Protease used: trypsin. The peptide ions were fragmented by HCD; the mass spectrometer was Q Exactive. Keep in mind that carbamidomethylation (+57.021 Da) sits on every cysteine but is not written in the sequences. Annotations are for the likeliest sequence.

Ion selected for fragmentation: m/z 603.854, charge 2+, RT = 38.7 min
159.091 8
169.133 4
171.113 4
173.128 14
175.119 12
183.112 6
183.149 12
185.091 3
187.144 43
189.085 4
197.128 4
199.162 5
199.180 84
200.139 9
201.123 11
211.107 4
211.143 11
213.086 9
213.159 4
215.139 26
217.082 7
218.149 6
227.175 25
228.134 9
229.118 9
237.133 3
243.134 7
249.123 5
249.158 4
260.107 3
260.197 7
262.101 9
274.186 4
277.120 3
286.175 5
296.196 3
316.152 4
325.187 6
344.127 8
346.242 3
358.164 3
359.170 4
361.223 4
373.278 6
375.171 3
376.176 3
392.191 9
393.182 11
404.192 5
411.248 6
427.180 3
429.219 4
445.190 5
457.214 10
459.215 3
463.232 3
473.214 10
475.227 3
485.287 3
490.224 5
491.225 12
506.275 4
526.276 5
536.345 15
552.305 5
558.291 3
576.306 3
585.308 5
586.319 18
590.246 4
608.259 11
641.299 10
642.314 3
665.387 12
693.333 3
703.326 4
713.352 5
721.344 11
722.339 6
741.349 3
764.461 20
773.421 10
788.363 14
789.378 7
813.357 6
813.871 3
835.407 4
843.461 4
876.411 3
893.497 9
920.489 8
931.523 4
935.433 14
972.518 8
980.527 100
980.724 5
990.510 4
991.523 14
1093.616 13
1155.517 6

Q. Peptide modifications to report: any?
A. No.

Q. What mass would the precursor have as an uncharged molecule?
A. Computed: 1205.693 Da. Method: (m/z − 1.00728) × 2.

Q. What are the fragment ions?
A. 199.180 a2; 227.175 b2; 260.197 y2; 296.196 b3-H2O; 316.152 internal SEV; 373.278 y3; 445.190 internal SEVE; 536.345 y4; 665.387 y5; 764.461 y6; 893.497 y7; 980.527 y8; 1093.616 y9

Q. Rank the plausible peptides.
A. LLSEVEYLLK, probability 99%

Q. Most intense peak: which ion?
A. It is y8 at m/z 980.527: the last 8 residues (SEVEYLLK), charge 1+.